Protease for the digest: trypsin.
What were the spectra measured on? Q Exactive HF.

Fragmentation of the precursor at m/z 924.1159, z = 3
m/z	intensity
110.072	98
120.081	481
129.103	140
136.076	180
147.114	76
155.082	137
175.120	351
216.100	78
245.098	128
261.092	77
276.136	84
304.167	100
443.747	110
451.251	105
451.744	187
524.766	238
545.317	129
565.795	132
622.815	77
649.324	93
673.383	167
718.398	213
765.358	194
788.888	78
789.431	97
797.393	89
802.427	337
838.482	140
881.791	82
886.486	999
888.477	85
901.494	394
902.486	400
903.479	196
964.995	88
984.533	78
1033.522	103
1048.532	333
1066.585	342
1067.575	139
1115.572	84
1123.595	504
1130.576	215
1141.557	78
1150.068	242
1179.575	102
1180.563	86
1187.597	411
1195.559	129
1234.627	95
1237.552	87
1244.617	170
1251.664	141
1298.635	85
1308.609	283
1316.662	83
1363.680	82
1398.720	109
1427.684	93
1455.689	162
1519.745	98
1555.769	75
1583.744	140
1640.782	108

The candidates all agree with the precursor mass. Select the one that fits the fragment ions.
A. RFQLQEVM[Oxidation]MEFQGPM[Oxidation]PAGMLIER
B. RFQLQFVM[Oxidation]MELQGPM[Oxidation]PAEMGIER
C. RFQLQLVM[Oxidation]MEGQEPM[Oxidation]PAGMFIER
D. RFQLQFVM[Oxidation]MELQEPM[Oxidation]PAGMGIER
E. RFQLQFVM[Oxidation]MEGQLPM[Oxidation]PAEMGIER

Candidate A. The matched b and y ions number 22 for A, 4 for B, 4 for C, 4 for D and 4 for E.

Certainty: 98%
Fragment annotation: 886.486 -> y8, 1123.595 -> y11-CH4SO, 120.081 -> immonium F, 1187.597 -> y11, 901.494 -> b7, 175.120 -> y1, 802.427 -> b6, 1048.532 -> b8, 1308.609 -> b10, 524.766 -> b8(2+), 1130.576 -> y10, 718.398 -> y6, 1244.617 -> b10-CH4SO, 673.383 -> b5, 1455.689 -> b11, 1251.664 -> y12-CH4SO, 1583.744 -> b12, 155.082 -> internal GP, 565.795 -> y10(2+), 545.317 -> b4, 245.098 -> internal PM[Oxidation], 443.747 -> y8(2+), 1398.720 -> y13-CH4SO, 1640.782 -> b13, 451.251 -> b7(2+), 1033.522 -> y9, 1179.575 -> b9, 304.167 -> y2, 1519.745 -> b12-CH4SO, 789.431 -> y7, 649.324 -> y12-H2O(2+), 1427.684 -> a11, 1298.635 -> y12-NH3, 276.136 -> internal FQ, 1115.572 -> b9-CH4SO, 984.533 -> b8-CH4SO, 261.092 -> internal ME